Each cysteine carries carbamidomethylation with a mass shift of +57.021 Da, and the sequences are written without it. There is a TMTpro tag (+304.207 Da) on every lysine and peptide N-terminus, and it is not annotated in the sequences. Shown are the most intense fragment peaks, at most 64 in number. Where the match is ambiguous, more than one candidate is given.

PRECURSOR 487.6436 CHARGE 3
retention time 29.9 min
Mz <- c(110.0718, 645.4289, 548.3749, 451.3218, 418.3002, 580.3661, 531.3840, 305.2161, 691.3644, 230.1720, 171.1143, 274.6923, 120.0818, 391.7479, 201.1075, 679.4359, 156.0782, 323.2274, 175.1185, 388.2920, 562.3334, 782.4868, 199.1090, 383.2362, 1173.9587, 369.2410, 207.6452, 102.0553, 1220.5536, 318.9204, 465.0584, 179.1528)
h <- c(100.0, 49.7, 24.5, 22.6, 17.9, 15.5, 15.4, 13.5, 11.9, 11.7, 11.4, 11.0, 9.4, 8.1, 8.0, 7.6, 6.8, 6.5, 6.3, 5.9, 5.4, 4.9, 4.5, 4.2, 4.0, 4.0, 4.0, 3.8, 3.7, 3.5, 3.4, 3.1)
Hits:
* ILNHVEK	0.99
PTMs: only the fixed ones | Precursor error: +5.6 ppm | Matched intensity: 64% | Bonds covered: 6 of 6 | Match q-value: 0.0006 | Species: Mus musculus | Precursor neutral mass: 1459.909 Da
Peak identities: 102.0553 [immonium E] | 110.0718 [immonium H] | 305.2161 [whole tag] | 383.2362 [b4-NH3++] | 391.7479 [b4++] | 418.3002 [b1] | 451.3218 [y1] | 531.3840 [b2] | 580.3661 [y2] | 645.4289 [b3] | 679.4359 [y3] | 782.4868 [b4]

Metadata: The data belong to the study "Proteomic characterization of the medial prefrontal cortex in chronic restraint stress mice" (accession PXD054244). Organism of origin: Mus musculus. The sample: material: medial prefrontal cortex. Proteins were proteolysed with trypsin. Analysis was carried out on Orbitrap Fusion Lumos.